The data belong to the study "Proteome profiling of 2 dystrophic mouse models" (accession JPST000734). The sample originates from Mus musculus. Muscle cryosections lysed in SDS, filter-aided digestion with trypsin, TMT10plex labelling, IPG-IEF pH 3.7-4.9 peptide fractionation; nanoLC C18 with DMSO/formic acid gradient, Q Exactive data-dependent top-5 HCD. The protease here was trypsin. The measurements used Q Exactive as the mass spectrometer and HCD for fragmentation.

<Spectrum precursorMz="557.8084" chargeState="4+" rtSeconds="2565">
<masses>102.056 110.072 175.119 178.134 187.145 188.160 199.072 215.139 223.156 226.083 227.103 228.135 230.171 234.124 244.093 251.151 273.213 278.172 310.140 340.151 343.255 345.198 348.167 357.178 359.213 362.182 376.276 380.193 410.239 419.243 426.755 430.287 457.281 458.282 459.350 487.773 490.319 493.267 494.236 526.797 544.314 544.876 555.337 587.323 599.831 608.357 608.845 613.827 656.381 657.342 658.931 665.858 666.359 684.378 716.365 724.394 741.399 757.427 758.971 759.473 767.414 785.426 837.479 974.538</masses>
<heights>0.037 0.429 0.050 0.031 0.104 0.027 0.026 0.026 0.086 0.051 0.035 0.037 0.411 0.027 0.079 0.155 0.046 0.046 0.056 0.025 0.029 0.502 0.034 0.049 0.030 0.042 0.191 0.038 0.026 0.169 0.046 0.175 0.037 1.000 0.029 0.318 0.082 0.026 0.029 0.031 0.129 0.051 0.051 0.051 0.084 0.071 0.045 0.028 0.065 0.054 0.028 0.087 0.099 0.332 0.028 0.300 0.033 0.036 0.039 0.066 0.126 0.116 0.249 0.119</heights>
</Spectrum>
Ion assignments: 376.276: y1; 490.319: y2; 724.394: y4; 837.479: y5; 419.243: y5++; 974.538: y6; 487.773: y6++; 544.314: y7++; 665.858: y9++; 345.198: b1; 458.282: b2; 555.337: b3; 684.378: b4; 785.426: b5; 410.239: y5-H2O++; 599.831: y8-H2O++; 657.342: y9-NH3++; 767.414: b5-H2O; 430.287: a2; 656.381: a4; 757.427: a5; 187.145: int TL-CO; 215.139: int TL; 223.156: int LH-CO; 226.083: int NE-H2O; 227.103: int PE; 228.135: int LN; 244.093: int NE; 251.151: int LH; 348.167: int HLD[-18.0106]; 357.178: int LNE; 362.182: int ELH-H2O; 380.193: int ELH; 494.236: int NELH; 102.056: Imm-E; 110.072: Imm-H; 230.171: whole tag; 666.359: y9++ iso1
Candidate sequences:
  [+229.1629]-DLPETLNELHLD[-18.0106]HNK[+229.1629] (confidence 90%)
Chemical formula: C93[13C]8H160N24[15N]2O30; Matched intensity: 86%; Bonds covered: 12 of 14; Organism: Mus musculus; Residues whose order the peaks leave open: N7-E8, D12-H13